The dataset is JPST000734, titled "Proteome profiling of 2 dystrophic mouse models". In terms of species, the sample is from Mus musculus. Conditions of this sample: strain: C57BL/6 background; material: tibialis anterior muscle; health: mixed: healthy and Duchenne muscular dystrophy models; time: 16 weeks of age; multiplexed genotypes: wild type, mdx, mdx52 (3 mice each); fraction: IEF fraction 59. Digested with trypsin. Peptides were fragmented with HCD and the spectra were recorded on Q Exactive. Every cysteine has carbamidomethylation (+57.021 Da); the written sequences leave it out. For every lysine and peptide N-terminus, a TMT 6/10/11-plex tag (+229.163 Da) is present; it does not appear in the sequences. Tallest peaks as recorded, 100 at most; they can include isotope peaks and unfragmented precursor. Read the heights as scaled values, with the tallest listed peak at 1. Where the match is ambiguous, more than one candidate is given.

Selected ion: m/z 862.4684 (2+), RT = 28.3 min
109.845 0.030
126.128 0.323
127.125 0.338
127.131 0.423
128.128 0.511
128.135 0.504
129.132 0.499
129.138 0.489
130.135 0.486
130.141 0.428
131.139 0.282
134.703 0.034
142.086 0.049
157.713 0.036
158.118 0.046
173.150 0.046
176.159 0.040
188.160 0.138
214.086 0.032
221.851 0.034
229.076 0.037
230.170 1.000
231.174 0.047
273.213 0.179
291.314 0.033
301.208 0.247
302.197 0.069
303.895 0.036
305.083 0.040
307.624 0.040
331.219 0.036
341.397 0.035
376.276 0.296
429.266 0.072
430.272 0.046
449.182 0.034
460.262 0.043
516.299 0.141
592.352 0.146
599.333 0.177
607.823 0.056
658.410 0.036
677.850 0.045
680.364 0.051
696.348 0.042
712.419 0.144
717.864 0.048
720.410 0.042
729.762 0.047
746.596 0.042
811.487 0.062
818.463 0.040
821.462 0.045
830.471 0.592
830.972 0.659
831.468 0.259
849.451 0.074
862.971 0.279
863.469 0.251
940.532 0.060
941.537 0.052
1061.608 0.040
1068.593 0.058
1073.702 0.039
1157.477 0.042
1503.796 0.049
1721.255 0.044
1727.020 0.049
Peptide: AQSM[Oxidation]LVEQSEK
Posterior probability: 0.99
PTMs: oxidation on M4; Molecular formula: C67[13C]8H128N16[15N]2O25S; Theoretical neutral mass: 1722.9228 Da; Share of listed intensity explained: 80%; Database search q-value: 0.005; Protein match: Dual serine/threonine and tyrosine protein kinase (Dstyk, Q6XUX1); Location: 327-337; Stretches of unproven order: L5-V6, S9-E10
Fragment annotation:
* 126.128 = reporter ion
* 127.125 = reporter ion
* 127.131 = reporter ion
* 128.128 = reporter ion
* 128.135 = reporter ion
* 129.132 = reporter ion
* 129.138 = reporter ion
* 130.135 = reporter ion
* 130.141 = reporter ion
* 131.139 = reporter ion
* 230.170 = tag ion
* 231.174 = tag ion isotope
* 273.213 = a1
* 301.208 = b1
* 376.276 = y1
* 429.266 = b2
* 516.299 = b3
* 592.352 = y3
* 599.333 = b4-CH4SO
* 712.419 = b5-CH4SO
* 720.410 = y4
* 811.487 = b6-CH4SO
* 830.471 = prec-CH4SO^2
* 830.972 = prec-CH4SO^2 isotope
* 831.468 = prec-CH4SO^2 2nd isotope
* 849.451 = y5
* 940.532 = b7-CH4SO
* 941.537 = b7-CH4SO isotope
* 1061.608 = y7
* 1068.593 = b8-CH4SO